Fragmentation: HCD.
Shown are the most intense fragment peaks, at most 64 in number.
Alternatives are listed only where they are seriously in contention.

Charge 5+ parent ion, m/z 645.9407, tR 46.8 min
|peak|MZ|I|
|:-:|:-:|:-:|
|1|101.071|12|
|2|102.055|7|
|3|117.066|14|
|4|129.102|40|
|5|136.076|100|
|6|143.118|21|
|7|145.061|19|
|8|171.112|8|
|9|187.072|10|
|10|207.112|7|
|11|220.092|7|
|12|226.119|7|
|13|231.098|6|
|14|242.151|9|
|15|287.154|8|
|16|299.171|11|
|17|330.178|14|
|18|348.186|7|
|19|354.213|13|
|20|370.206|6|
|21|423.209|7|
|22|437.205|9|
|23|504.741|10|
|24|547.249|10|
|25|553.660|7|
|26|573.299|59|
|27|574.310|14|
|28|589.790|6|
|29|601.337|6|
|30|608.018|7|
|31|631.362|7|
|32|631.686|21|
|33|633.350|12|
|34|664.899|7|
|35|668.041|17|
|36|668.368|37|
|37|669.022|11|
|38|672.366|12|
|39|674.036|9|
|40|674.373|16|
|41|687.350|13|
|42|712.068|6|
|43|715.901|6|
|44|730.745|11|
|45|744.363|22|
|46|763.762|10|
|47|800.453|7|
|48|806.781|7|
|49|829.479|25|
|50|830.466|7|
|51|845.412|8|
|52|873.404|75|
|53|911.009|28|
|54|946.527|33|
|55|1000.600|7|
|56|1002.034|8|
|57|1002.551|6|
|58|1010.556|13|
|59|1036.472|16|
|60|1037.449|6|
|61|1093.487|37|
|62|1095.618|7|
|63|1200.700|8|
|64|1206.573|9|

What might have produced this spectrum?
SGSGRELGEYGLQAYTEVKTVTVKVPQKNS
Conf.: near certain, 99%
Competing matches: none in contention

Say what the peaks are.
{"imm(Q)": 101.071, "imm(E)": 102.055, "a2": 117.066, "imm(Y)": 136.076, "int. LG-CO": 143.118, "b2": 145.061, "int. LG": 171.112, "int. GE": 187.072, "y2": 220.092, "int. PQ": 226.119, "int. TE": 231.098, "int. LQ": 242.151, "y5^2": 287.154, "int. GLQ": 299.171, "y3-H2O": 330.178, "y3": 348.186, "int. PQK": 354.213, "int. GLQA": 370.206, "b9^2": 437.205, "b11^2": 547.249, "y5": 573.299, "y17^3": 631.362, "y12^2": 664.899, "y6": 672.366, "y18^3": 674.036, "y18^3 iso1": 674.373, "b7": 687.350, "y20^3": 730.745, "b8": 744.363, "y7": 800.453, "y15^2": 829.479, "a9": 845.412, "b9": 873.404, "y16^2": 911.009, "y17^2": 946.527, "y18-NH3^2": 1002.034, "y18^2": 1010.556, "b10": 1036.472, "b11": 1093.487, "y20^2": 1095.618, "y11": 1200.700, "b12": 1206.573}

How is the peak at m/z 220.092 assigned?
m/z 220.092 is y2: the last 2 residues (NS), charge 1+.

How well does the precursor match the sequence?
The expected m/z is 645.9408, making the error -0.2 ppm.

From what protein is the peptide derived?
Aldehyde dehydrogenase, mitochondrial (ALDH2, P05091), residues 488 to 517.

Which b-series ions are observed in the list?
b2, b7, b8, b9, b10, b11 and b12.